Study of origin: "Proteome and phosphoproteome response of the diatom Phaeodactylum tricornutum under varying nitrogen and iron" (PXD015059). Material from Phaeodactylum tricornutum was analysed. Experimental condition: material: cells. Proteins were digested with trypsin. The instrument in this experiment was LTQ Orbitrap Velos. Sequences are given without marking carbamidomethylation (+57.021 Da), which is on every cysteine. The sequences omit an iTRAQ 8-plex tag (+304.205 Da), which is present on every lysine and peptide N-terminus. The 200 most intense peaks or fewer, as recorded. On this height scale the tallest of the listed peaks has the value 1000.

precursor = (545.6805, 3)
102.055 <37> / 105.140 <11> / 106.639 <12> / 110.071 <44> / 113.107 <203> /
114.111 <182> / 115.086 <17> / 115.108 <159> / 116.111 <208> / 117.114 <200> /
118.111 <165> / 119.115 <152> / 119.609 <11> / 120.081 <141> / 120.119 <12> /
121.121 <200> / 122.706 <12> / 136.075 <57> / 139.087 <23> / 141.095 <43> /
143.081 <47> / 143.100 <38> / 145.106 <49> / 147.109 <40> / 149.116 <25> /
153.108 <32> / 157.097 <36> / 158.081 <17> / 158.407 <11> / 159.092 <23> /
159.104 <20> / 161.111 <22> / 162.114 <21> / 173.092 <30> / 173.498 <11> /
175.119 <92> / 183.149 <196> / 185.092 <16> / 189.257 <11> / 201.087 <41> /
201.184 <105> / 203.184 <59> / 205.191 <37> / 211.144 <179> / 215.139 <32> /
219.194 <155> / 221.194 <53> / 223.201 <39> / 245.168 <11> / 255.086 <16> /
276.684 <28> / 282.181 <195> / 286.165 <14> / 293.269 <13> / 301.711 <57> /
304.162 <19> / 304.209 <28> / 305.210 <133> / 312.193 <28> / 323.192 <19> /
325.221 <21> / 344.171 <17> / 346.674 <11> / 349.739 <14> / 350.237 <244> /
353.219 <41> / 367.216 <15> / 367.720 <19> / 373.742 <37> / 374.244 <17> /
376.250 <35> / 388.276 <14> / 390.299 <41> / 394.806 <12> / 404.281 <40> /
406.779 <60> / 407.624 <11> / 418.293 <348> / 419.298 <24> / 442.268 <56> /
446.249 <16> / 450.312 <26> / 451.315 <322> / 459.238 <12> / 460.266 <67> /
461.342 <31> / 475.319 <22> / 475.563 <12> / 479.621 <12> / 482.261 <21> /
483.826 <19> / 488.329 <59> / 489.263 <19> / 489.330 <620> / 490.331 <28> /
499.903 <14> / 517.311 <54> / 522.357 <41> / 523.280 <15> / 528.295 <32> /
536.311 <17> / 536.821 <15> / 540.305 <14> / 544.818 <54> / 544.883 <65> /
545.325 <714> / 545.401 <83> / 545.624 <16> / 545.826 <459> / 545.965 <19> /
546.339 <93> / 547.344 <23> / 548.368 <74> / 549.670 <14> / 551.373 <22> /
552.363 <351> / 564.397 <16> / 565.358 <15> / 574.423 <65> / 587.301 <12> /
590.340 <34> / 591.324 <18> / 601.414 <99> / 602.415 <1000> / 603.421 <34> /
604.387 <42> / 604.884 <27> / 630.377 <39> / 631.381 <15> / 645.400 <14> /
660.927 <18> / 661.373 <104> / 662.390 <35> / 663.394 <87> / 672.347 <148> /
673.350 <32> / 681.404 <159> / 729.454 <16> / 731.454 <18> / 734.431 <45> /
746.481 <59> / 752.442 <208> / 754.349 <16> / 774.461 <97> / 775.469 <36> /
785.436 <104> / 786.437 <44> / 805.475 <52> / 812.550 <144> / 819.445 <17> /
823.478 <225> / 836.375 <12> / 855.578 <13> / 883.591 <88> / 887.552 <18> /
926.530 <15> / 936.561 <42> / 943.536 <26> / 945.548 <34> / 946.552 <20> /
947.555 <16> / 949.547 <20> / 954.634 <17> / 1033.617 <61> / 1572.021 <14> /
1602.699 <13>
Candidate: LAIPLAAETK (0.99)
PTMs: only the fixed ones
Molecular formula: C61[13C]14H131N17[15N]2O20
Explained intensity: 55%
Bond coverage: 9 of 9
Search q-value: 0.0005
Protein: ABC transporter domain-containing protein (PTTT1_LOCUS23513, A0A8J9T3L7)
Position in protein: 1073-1082
Protein's organism: Phaeodactylum tricornutum
Order not fixed by the main ion series: none
Marked peaks: b3 = 602.415, b2 = 489.330, y2 = 552.363, b1 = 418.293, y1 = 451.315, y5 = 823.478, y4 = 752.442, tag reporter = 116.111, tag reporter = 113.107, tag reporter = 121.121, tag reporter = 117.114, int. IP-28 = 183.149, int. AIP = 282.181, tag reporter = 114.111, int. IP = 211.144, tag reporter = 118.111, y3 = 681.404, tag reporter = 115.108, tag reporter = 119.115, b5 = 812.550, whole tag = 305.210, b6 = 883.591, y3-18 = 663.394, y6-17^2 = 460.266, a3 = 574.423, y7 = 1033.617, y7^2 = 517.311, y5-18 = 805.475, int. AA = 143.081, y4-18 = 734.431, y6 = 936.561, int. AE = 201.087, a1 = 390.299, int. PLAA = 353.219, imm. E = 102.055, b3 13C = 603.421, int. AE-28 = 173.092, y2^2 = 276.684, b2 13C = 490.331, b1 13C = 419.298, int. PLAAE = 482.261, y4-18^2 = 367.720, int. AA-28 = 115.086, tag reporter = 120.119